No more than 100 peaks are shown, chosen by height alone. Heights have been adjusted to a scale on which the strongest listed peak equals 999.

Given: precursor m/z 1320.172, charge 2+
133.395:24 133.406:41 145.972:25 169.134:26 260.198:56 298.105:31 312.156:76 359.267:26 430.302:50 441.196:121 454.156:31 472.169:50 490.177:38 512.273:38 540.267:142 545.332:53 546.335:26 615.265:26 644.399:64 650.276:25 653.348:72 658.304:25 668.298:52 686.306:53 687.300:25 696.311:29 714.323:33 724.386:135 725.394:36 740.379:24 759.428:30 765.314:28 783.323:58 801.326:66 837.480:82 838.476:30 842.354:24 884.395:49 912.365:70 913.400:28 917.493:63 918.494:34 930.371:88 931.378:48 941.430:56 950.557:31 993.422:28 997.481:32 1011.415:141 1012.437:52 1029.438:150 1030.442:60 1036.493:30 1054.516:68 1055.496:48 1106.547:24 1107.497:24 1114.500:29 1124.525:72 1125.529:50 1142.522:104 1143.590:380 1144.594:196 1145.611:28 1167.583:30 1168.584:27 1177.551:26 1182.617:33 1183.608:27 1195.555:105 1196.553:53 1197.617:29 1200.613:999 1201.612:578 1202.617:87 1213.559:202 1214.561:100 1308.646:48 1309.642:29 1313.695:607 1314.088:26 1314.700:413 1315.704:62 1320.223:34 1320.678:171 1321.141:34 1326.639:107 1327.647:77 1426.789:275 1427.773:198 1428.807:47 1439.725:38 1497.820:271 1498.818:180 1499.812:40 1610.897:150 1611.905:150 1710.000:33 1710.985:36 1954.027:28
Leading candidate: EGESSPVDEVLAIIGPEGTDVDAVLK [almost certain, 99%]
Modified residues: none | Chemical formula: C114H187N27O44 | Monoisotopic mass: 2638.3225 Da | Bonds covered: 17 of 25 | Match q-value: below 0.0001 | From protein: Dihydrolipoamide acetyltransferase component of pyruvate dehydrogenase complex (Celly_2072, F0REB8) | Species: Cellulophaga lytica
Peaks accounted for:
260.198 y2
298.105 b3-18
312.156 int(PVD)
359.267 y3
430.302 y4
441.196 int(PVDE)
472.169 b5-18
490.177 b5
540.267 int(PVDEV)
545.332 y5
546.335 y5 M+1
644.399 y6
653.348 int(PVDEVL)
658.304 a7
668.298 b7-18
686.306 b7
759.428 y7
783.323 b8-18
801.326 b8
912.365 b9-18
917.493 y9
918.494 y9 M+1
930.371 b9
931.378 b9 M+1
1011.415 b10-18
1029.438 b10
1030.442 b10 M+1
1124.525 b11-18
1125.529 b11-18 M+1
1142.522 b11
1143.590 y11
1144.594 y11 M+1
1182.617 y12-18
1195.555 b12-18
1196.553 b12-18 M+1
1200.613 y12
1201.612 y12 M+1
1202.617 y12 M+2
1213.559 b12
1214.561 b12 M+1
1308.646 b13-18
1309.642 b13-18 M+1
1313.695 y13
1314.700 y13 M+1
1315.704 y13 M+2
1326.639 b13
1327.647 b13 M+1
1426.789 y14
1439.725 b14
1497.820 y15
1498.818 y15 M+1
1499.812 y15 M+2
1610.897 y16
1611.905 y16 M+1
1954.027 y19

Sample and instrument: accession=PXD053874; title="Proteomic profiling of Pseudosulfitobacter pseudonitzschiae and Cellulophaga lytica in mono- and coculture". Organisms in this study: Cellulophaga lytica and Pseudosulfitobacter pseudonitzschiae. The peptides result from digestion with trypsin. Mass spectrometer Orbitrap Exploris 480, fragmentation HCD.